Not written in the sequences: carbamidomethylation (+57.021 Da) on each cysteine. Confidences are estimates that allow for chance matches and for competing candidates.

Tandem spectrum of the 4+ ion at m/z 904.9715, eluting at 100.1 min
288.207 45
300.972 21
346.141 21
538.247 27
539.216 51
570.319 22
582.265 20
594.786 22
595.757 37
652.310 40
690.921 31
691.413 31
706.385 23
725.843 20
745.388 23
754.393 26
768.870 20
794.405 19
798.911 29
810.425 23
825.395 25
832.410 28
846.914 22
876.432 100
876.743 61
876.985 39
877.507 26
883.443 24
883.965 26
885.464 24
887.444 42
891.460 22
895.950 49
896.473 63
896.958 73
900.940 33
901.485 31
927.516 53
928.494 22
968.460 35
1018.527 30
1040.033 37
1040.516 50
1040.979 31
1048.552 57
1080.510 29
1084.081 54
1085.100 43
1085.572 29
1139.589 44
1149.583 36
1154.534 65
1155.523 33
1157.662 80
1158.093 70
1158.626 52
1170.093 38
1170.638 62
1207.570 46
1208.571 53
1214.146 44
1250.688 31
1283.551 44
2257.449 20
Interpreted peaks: y2 = 288.21; y7 = 885.46; y11++ = 690.92; y14++ = 876.99; y15++ = 927.52; y17++ = 1048.55; y18++ = 1084.08; y20++ = 1214.15; b9++ = 539.22; b10++ = 595.76; y10-NH3 = 1250.69
Likeliest peptide: DPDDHTVCHLLFANQTEKDILLRPELEELR
Confidence: 90%
Modified residues: only the fixed ones; Calculated mass: 3615.7991 Da; Mass error: +16.0 ppm; Bond coverage: 9 of 29; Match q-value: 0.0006; From protein: NADH-cytochrome b5 reductase 3 (CYB5R3, P00387); Residues: 197-226; Taxon: Homo sapiens; Order taken from the database: D1-H9, L11-F12, N14-Q15, E17-D19, I20-R23, P24-E28, L29-R30

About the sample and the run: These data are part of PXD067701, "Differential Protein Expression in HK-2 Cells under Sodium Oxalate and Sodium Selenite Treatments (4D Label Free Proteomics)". Organism of origin: Homo sapiens. The sample: strain: HK-2; material: cells. Enzyme used for proteolysis: trypsin. Acquisition: HCD on Q Exactive.